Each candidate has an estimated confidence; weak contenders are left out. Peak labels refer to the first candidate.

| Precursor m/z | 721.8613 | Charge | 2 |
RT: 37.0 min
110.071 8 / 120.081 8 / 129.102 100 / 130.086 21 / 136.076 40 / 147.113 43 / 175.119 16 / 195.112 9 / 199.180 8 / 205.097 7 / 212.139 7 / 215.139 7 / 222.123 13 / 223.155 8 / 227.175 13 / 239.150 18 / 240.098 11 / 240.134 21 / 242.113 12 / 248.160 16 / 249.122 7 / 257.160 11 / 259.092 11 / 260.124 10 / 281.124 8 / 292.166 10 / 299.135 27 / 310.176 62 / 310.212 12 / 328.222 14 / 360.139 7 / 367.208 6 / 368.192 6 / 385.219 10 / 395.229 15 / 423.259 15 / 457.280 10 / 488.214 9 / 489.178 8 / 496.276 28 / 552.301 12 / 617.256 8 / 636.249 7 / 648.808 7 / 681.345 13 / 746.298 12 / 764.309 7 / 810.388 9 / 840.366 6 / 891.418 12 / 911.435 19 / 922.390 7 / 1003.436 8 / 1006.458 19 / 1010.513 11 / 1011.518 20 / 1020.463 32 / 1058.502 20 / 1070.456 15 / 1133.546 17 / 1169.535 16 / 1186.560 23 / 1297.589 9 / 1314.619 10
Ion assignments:
147.113	y1 +K
310.176	y2 +Y
423.259	y3 +I
552.301	y4 +E
681.345	y5 +E
810.388	y6 +E
911.435	y7 +T
1058.502	y8 +F
1186.560	y9 +Q
1314.619	y10 +Q
257.160	b2 +KQ
385.219	b3 +Q
891.418	b7
1020.463	b8 +E
1133.546	b9 +I
648.808	b10^2 +Y
129.102	y1-H2O
130.086	y1-NH3
292.166	y2-H2O
1169.535	y9-NH3
1297.589	y10-NH3
239.150	b2-H2O
240.134	b2-NH3
367.208	b3-H2O
368.192	b3-NH3
1003.436	b8-NH3
249.122	internal FT
259.092	internal EE
360.139	internal TEE
489.178	internal TEEE
120.081	immonium F
136.076	immonium Y
What it could be:
#1 KQQFTEEEIYK [99%]
Mods: none; Monoisotopic mass: 1441.7089 Da; Mass error: -0.6 ppm; Protein: RNA polymerase II-associated factor 1 homolog (PAF1, Q8N7H5); Residues: 160-170; Order not shown by the fragments: none

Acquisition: The sample was sourced from Homo sapiens. Recorded for this sample: clinical group: histologically normal; time: adult; material: B cells; extract: basic reversed-phase peptide fractionation; method: basic reversed-phase fractionation, LTQ Orbitrap Elite; fraction: 17. How were the ions fragmented? By HCD.